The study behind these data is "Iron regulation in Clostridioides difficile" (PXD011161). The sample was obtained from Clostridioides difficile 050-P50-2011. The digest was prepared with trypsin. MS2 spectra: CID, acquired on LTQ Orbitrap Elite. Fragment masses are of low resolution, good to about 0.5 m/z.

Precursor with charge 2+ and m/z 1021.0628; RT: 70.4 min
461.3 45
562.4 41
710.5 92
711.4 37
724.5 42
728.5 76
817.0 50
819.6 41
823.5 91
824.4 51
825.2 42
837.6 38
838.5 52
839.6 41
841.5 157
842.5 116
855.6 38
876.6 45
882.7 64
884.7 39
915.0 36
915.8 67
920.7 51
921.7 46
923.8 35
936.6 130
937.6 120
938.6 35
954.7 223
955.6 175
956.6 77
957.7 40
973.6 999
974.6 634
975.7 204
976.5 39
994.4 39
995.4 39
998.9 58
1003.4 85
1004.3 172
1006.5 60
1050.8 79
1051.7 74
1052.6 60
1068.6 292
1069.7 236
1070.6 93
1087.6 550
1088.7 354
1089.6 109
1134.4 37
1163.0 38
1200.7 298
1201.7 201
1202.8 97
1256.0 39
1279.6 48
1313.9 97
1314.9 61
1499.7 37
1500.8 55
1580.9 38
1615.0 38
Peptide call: IVTLDGEILNPGGSLTGGSLK
Confidence: very strong, 99%
Elemental formula: C89H153N23O31
Calculated monoisotopic mass: 2040.1103 Da
Cleavages seen: 8 of 20
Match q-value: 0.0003
Source protein: Chromosome partition protein Smc (smc, A0AB74R098)
Position in protein: 645-665
Taxon: Clostridioides difficile
Neutral mass: 2040.111 Da
Assignments:
y11	973.6
y11 isotope	974.6
y12	1087.6
y12 isotope	1088.7
y13	1200.7
b10	1068.6
b10 isotope	1069.7
b9	954.7
y13 isotope	1201.7
b8	841.5
b9-H2O	936.6
y14	1313.9
b7-H2O	710.5
b8-H2O	823.5
b10-H2O	1050.8
b7	728.5
y14 isotope	1314.9
b8-H2O isotope	824.4
y10	876.6
y5	461.3
y6	562.4
y17	1615.0
b16	1580.9